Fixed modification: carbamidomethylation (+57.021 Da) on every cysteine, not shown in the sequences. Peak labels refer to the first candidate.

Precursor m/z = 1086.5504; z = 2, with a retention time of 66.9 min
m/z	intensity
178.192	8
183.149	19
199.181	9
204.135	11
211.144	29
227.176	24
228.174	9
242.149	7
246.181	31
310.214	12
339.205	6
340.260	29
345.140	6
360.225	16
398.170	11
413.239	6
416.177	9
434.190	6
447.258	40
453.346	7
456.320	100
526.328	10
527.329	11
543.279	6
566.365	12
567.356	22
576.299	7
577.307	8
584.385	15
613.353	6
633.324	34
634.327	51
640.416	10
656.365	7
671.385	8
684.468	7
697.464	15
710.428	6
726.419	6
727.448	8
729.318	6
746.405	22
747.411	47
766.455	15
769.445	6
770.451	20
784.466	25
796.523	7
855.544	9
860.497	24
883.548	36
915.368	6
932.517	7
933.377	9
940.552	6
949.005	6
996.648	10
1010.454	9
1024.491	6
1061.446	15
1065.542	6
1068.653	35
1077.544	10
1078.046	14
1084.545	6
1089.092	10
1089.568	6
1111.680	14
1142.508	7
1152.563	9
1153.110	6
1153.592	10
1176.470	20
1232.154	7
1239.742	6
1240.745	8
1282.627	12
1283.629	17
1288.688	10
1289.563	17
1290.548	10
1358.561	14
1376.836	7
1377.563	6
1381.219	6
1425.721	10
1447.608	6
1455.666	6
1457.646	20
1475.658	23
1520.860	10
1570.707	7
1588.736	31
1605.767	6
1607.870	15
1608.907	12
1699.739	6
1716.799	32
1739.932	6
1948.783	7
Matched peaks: y2 (246.181); y4 (456.320); y5 (584.385); y6 (697.464); y7 (796.523); y8 (883.548); y9 (996.648); y10 (1111.680); y11 (1239.742); y14 (1520.860); y15 (1607.870); y18++ (949.005); b5 (434.190); b10 (933.377); b11 (1061.446); b12 (1176.470); b13 (1289.563); b15 (1475.658); b16 (1588.736); b17 (1716.799); y2-H2O (228.174); y5-NH3 (567.356); b4-H2O (345.140); b5-H2O (416.177); b10-H2O (915.368); b14-H2O (1358.561); b15-H2O (1457.646); b15-H2O++ (729.318); b16-H2O (1570.707); b17-NH3 (1699.739); prec-H2O++ (1077.544); prec-NH3++ (1078.046); PIV internal (310.214); IQP internal (339.205); y11 13C (1240.745)
Proposed sequence: STSSAMSGSHQDLSVIQPIVK
ID confidence: 99%
Not ruled out: -
PTMs: none
Calculated mass: 2171.0892 Da
Mass error: -1.4 ppm
Cleavages seen: 13 of 20
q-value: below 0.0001
Protein: Rab-3A-interacting protein (RAB3IP, Q96QF0)
Neutral mass: 2171.086 Da

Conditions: Source species: Homo sapiens. The peptides come from proteins digested with trypsin. Instrument for these spectra: Orbitrap Fusion Lumos.